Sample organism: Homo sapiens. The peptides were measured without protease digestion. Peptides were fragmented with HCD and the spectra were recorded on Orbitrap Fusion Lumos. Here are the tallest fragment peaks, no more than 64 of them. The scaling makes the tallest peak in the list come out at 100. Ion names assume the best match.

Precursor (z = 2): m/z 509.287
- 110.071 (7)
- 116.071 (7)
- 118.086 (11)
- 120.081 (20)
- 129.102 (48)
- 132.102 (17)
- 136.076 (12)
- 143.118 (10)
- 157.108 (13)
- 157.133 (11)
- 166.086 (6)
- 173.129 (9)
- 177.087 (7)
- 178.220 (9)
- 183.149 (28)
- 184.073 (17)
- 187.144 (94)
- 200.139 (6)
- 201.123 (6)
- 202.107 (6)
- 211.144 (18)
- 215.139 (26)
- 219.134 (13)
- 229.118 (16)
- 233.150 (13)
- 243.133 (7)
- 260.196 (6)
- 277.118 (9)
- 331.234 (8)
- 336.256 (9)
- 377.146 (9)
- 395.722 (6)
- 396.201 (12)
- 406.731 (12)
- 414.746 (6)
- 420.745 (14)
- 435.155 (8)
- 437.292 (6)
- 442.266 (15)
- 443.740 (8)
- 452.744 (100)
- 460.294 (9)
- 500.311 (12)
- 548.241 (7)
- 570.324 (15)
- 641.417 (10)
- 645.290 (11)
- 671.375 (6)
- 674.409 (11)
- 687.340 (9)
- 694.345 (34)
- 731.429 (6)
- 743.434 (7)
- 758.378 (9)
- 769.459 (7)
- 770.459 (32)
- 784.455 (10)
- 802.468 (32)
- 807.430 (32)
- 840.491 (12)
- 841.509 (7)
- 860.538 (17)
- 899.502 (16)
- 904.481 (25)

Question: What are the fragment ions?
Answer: {"132.10": "y1 +I", "260.20": "y2 +K", "331.23": "y3 +A", "694.35": "y6 +SM[+15.9949]E", "807.43": "y7 +L", "904.48": "y8 +P", "452.74": "y8^2", "211.14": "b2 +LP", "687.34": "b6", "758.38": "b7 +A", "443.74": "b8^2 +K", "442.27": "y4-H2O", "743.43": "y7-CH4SO", "420.75": "y8-CH4SO^2", "183.15": "a2", "435.16": "SM[+15.9949]EA internal", "645.29": "PLSM[+15.9949]EA internal"}

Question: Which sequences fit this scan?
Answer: LPLSM[+15.9949]EAKI (0.99)

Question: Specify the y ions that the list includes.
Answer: y1, y2, y3, y6, y7 and y8.